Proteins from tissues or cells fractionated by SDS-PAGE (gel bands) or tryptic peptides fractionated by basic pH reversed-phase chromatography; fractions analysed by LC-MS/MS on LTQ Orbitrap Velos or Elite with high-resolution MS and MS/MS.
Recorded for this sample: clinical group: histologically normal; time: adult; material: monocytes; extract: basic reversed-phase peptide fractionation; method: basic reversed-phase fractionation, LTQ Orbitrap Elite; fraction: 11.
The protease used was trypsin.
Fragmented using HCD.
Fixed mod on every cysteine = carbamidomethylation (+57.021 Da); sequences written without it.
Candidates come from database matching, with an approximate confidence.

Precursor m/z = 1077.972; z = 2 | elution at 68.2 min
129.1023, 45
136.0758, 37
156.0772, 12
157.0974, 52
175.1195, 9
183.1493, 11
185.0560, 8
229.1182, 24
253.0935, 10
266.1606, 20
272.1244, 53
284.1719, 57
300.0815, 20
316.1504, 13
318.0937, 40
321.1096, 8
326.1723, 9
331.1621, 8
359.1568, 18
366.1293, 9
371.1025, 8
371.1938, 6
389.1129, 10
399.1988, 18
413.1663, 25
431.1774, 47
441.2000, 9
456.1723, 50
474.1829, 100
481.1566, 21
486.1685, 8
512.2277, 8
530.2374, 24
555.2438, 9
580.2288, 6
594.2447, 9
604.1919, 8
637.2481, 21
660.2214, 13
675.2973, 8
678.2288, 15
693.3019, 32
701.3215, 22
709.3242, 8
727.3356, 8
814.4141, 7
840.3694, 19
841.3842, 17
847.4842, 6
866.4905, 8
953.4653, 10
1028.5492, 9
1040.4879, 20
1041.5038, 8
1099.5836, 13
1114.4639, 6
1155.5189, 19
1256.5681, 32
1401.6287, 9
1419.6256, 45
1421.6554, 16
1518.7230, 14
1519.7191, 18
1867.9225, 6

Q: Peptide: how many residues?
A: Length: 17 residues.

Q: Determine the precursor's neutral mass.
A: The value is 2153.929 Da, the product of (m/z − 1.00728) and 2.

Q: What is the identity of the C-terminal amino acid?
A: Lysine, written K.

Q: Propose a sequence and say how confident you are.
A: (carb)-LDSDYVYTDSLFYMDHK
Certainty: 0.99
Alternative assignments: none found

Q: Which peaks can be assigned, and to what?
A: 129.1023 a1, 136.0758 Imm-Y, 157.0974 b1, 253.0935 int(DH), 266.1606 y2-H2O, 272.1244 b2, 284.1719 y2, 300.0815 int(DSD-H2O), 316.1504 int(DSL), 318.0937 int(DSD), 331.1621 a3, 359.1568 b3, 366.1293 int(SDY), 399.1988 y3, 456.1723 b4-H2O, 474.1829 b4, 481.1566 int(DSDY), 512.2277 y4-H2O, 530.2374 y4, 637.2481 b5, 675.2973 y5-H2O, 693.3019 y5, 840.3694 y6, 841.3842 y13(2+), 953.4653 y7, 1040.4879 y8, 1155.5189 y9, 1256.5681 y10, 1401.6287 y11-H2O, 1419.6256 y11

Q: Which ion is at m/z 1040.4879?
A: The peak at m/z 1040.4879 belongs to y8, i.e. the last 8 residues (SLFYMDHK), charge 1+.

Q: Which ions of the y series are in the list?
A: y2, y3, y4, y5, y6, y7, y8, y9, y10, y11 and y13.

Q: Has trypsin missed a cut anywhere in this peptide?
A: Zero.

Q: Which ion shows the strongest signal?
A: For m/z 474.1829, the assignment is b4: the first 4 residues (LDSD), charge 1+.